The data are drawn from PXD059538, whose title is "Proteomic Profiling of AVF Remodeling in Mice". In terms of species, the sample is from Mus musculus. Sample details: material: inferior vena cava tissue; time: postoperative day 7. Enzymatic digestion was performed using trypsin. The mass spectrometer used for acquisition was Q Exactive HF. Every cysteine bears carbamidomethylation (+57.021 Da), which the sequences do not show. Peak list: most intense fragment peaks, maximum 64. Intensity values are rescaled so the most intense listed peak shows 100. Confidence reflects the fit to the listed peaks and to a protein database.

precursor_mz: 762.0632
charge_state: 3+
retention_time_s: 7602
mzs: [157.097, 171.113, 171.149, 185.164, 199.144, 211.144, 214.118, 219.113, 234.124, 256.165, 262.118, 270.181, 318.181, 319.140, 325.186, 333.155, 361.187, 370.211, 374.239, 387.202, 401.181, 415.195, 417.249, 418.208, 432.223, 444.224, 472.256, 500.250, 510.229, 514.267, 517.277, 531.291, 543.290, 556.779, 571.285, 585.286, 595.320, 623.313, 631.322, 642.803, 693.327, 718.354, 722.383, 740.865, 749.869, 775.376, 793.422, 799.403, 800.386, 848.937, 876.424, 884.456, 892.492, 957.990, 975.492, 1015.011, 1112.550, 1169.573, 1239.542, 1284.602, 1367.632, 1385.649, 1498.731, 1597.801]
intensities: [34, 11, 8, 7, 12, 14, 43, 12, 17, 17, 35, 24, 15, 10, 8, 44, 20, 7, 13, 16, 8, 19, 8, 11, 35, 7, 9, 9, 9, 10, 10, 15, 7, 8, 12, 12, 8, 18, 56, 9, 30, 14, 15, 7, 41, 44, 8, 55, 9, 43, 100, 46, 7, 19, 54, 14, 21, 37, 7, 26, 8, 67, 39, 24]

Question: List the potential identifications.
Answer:
1) GVVNFAVVITDGHVTGSPCGGIK (prob. 0.99)

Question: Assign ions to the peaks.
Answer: 157.097 (b(2)); 171.113 (internal AV); 171.149 (internal VV-CO); 199.144 (internal VV); 214.118 (internal VN); 219.113 (internal FA); 234.124 (internal NF-CO); 256.165 (b(3)); 262.118 (internal NF); 270.181 (internal AVV); 318.181 (internal FAV); 333.155 (internal NFA); 361.187 (internal VNF); 370.211 (b(4)); 374.239 (y(4)); 417.249 (internal FAVV); 432.223 (internal VNFA); 500.250 (b(5)-NH3); 517.277 (b(5)); 556.779 (y(11)(2+)); 571.285 (b(6)-NH3); 585.286 (y(12)(2+)); 631.322 (y(6)); 642.803 (y(13)(2+)); 693.327 (y(14)(2+)); 718.354 (y(7)); 740.865 (y(15)-H2O(2+)); 749.869 (y(15)(2+)); 775.376 (y(8)); 799.403 (y(16)(2+)); 848.937 (y(17)(2+)); 876.424 (y(9)); 884.456 (y(18)(2+)); 957.990 (y(19)(2+)); 975.492 (y(10)); 1015.011 (y(20)(2+)); 1112.550 (y(11)); 1169.573 (y(12)); 1284.602 (y(13)); 1367.632 (y(14)-H2O); 1385.649 (y(14)); 1498.731 (y(15)); 1597.801 (y(16))

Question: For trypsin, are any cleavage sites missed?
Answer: There are none.

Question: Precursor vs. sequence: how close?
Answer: Theoretical m/z 762.0633; mass error -0.2 ppm.

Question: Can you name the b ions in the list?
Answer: b2, b3, b4 and b5.

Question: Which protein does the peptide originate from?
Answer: Collagen alpha-2(VI) chain (Col6a2, Q02788), residues 167 to 189.